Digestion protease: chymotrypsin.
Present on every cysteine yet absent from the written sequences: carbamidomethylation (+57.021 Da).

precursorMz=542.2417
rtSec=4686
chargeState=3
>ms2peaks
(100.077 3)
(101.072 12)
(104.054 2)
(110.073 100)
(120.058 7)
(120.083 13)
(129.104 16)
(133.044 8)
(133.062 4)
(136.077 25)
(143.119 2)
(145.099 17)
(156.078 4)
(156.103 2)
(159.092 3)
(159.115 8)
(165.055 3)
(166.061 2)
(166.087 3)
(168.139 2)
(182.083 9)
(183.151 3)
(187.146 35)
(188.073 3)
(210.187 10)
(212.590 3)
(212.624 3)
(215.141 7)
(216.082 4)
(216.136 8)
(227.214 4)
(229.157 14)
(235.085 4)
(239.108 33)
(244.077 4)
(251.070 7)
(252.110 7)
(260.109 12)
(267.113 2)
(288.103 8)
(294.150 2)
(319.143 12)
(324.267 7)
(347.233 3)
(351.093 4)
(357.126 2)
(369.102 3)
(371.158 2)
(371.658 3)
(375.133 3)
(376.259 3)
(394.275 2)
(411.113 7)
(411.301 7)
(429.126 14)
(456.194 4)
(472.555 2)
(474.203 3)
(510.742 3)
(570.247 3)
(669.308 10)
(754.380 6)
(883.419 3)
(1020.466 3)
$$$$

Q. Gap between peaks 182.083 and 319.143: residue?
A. A gap of 137.060 fits histidine (H), residue mass 137.059.

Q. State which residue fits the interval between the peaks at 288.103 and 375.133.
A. The gap amounts to 87.030; the matching residue is serine (S) at residue mass 87.032.

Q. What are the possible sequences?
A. {"[Delta:H(2)C(2)]-TCSVMHEALHNHY": "fairly confident, 90%"}

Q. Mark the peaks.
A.
mz,ion
182.083,y1
319.143,y2
570.247,y4
754.380,y6
883.419,y7
1020.466,y8
510.742,y8^2+
669.308,y11^2+
288.103,b2
375.133,b3
474.203,b4
371.658,b6^2+
357.126,b3-H2O
456.194,b4-H2O
100.077,a1
260.109,a2
104.054,imm M
110.073,imm H
133.044,imm C(cam)
136.077,imm Y